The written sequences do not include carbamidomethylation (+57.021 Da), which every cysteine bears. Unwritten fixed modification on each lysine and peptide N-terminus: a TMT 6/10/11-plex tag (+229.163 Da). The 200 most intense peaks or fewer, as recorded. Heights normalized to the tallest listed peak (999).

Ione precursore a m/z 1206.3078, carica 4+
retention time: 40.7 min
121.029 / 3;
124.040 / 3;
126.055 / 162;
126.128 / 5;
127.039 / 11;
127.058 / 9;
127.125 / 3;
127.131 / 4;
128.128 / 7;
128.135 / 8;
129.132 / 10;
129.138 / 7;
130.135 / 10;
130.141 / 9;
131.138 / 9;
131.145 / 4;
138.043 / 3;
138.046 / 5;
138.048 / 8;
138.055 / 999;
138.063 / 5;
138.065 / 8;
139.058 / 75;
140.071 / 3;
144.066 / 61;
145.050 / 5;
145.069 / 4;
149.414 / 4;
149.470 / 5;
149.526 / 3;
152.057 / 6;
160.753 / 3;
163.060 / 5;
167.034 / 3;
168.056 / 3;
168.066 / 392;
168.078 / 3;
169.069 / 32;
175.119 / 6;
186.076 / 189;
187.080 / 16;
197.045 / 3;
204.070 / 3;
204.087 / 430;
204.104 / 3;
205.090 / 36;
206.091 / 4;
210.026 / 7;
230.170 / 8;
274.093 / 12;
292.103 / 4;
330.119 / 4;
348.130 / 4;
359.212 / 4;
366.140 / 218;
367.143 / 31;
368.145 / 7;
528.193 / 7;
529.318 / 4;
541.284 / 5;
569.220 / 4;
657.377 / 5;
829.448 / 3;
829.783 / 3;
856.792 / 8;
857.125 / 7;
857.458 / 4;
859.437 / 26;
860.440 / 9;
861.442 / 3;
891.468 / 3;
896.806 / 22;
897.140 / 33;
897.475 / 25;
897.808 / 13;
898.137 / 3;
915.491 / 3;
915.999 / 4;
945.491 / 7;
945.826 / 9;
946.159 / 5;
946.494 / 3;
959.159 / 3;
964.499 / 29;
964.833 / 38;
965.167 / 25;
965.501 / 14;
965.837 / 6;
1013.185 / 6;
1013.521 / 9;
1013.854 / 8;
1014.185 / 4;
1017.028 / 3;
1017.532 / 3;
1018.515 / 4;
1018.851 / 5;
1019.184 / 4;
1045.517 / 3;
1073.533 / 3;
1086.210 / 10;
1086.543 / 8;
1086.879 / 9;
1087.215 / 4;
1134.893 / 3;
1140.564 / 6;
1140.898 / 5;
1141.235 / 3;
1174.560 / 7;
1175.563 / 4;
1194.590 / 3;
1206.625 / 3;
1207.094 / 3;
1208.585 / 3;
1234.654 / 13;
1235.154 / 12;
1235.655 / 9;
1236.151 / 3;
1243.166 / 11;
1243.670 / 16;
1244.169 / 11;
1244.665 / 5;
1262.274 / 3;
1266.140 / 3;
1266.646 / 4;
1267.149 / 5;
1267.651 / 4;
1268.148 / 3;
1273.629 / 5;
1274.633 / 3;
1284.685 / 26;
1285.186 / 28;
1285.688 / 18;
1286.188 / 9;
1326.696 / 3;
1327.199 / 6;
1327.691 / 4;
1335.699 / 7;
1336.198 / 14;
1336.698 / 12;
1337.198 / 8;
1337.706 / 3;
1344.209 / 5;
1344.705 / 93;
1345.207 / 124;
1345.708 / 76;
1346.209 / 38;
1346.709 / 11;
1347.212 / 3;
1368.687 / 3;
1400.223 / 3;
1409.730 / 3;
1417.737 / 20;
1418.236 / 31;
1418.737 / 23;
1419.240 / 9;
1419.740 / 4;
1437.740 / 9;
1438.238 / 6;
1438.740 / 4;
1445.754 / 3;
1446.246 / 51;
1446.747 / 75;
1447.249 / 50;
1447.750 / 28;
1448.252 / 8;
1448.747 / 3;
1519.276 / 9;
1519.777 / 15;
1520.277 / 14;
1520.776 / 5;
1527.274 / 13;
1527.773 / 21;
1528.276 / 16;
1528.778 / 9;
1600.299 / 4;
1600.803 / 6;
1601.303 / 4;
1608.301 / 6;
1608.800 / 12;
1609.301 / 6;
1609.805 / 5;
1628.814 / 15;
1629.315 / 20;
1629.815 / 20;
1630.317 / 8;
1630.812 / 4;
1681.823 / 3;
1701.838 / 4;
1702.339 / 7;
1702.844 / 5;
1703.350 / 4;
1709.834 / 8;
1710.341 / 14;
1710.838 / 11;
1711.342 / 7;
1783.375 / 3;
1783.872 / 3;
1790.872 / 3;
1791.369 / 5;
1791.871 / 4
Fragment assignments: no assignments
Matches: unassigned
Precursor neutral mass: 4821.202 Da

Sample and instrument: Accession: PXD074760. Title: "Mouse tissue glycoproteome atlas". Source species: Mus musculus. Conditions of this sample: strain: C57BL/6N; material: small intestine; extract: glycopeptide enriched (ZIC-HILIC); sex: 5 male and 5 female mice plus pooled reference in one TMT set. Proteins were subjected to digestion with trypsin. Instrument = Orbitrap Exploris 240; fragmentation = HCD.